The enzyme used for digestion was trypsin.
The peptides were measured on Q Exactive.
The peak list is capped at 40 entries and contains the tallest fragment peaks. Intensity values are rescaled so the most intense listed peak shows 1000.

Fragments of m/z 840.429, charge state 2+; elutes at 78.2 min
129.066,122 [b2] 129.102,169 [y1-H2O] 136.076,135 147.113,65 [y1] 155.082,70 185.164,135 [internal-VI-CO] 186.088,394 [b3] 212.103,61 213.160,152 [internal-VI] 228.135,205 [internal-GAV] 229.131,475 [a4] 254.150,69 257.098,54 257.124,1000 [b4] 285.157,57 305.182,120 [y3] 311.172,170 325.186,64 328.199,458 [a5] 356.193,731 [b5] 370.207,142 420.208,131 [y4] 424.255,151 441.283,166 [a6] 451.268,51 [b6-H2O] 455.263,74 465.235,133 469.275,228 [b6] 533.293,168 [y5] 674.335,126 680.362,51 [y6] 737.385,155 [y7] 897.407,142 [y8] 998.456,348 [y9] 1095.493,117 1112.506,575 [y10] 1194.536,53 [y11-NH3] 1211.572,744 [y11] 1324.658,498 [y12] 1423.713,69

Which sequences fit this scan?
* GAGAVIVNTC[Carbamidomethyl]GFLDSAK: 0.99

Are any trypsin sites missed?
No missed sites.